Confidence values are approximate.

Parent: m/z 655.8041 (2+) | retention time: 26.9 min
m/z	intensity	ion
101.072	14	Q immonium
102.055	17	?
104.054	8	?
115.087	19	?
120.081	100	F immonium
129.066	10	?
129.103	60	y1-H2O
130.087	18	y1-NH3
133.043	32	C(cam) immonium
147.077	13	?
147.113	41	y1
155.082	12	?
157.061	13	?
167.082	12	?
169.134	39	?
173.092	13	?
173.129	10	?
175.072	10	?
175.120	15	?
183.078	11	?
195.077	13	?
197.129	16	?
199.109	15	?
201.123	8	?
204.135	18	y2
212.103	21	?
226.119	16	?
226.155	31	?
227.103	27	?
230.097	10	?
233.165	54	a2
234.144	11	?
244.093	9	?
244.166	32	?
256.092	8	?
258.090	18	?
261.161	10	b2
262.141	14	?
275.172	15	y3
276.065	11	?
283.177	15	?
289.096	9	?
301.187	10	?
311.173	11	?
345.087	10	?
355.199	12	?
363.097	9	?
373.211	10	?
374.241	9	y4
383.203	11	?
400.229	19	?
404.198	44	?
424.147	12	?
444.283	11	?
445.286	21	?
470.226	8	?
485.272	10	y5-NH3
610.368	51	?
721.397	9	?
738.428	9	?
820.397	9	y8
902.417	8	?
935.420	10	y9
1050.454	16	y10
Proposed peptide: IFDDGTC(cam)QVAGK
P(correct): 0.99
Modified residues: carbamidomethylation on C7
Theoretical neutral mass: 1309.5973 Da
Precursor error: -2.7 ppm
Backbone bonds with an ion: 7 of 11
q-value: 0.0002
Protein match: Choline transporter-like protein (SLC44A2, A0ABI8AKK4)
Position in protein: 395-406
Taxon: Felis catus
Residues the ladder does not order: I1-F2, G5-Q8

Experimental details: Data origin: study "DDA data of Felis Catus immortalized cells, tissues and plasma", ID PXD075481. The sample was obtained from Felis catus. Tissue homogenized in 8 M urea, reduced (TCEP), alkylated (iodoacetamide), trypsin digested, C18 cleaned; nanoLC DDA on Q Exactive HF, mostly 4 h gradients, three replicate runs per tissue. Sample conditions: material: brain tissue; health: healthy. The protein sample was treated with trypsin for digestion. Acquisition details: instrument Q Exactive HF, fragmentation HCD.